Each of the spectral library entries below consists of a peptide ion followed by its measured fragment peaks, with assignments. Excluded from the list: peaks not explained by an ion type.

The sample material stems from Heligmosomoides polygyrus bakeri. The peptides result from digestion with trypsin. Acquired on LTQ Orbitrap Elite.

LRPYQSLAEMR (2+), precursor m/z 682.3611
104.052  4 "immonium M" | 175.119  27 "y1" | 253.166  77 "b2-NH3" | 270.192  49 "b2" | 289.133  10 "y2-NH3" | 306.159  97 "y2" |
547.770  37 "y9²⁺" | 617.307  13 "y10-NH3²⁺" | 673.853  33 "precursor-NH3²⁺" | 706.356  9 "y6" | 834.416  11 "y7" | 1030.566  9 "a9" |
1058.563  78 "b9" | 1094.529  100 "y9" | 1189.604  14 "b10"
Reliability: high

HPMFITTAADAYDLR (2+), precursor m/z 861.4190
110.070  6 "immonium H" | 175.118  2 "y1" | 201.107  2 "internal-PM-CO" | 229.100  4 "internal-PM" | 235.118  24 "b2" | 288.203  17 "y2" |
348.149  10 "b3-H2O" | 366.160  2 "b3" | 376.169  5 "internal-PMF" | 489.254  2 "internal-PMFI" | 513.228  2 "b4" | 626.311  2 "b5" |
637.331  6 "y5" | 752.358  1 "y6" | 792.890  8 "y14²⁺" | 823.394  3 "y7" | 852.413  100 "precursor-H2O²⁺" | 894.432  3 "y8" |
995.479  4 "y9" | 1067.497  2 "b10-H2O" | 1096.526  9 "y10" | 1209.612  5 "y11" | 1356.678  9 "y12" | 1416.625  4 "b13-H2O" |
1434.638  2 "b13" | 1487.719  12 "y13" | 1584.770  4 "y14"
Reliability: high

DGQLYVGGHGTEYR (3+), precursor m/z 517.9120
101.070  23 "immonium Q" | 110.071  10 "immonium H" | 136.075  37 "immonium Y" | 145.060  17 "a2" | 173.053  32 "b2" | 175.119  17 "y1" |
186.088  12 "internal-GQ" | 235.144  27 "internal-YV-CO" | 263.139  7 "internal-YV" | 277.155  19 "internal-LY" | 283.106  20 "b3-H2O" | 301.114  51 "b3" |
338.183  22 "y2" | 381.681  28 "y6²⁺" | 410.191  15 "y7²⁺" | 429.698  8 "y8-H2O²⁺" | 438.702  94 "y8²⁺" | 479.231  9 "y9-H2O²⁺" |
488.237  100 "y9²⁺" | 560.762  9 "y10-H2O²⁺" | 569.769  96 "y10²⁺" | 626.309  53 "y11²⁺" | 681.828  17 "y12-NH3²⁺" | 762.354  8 "y6" |
819.375  8 "y7" | 876.398  52 "y8" | 975.466  17 "y9"
Reliability: high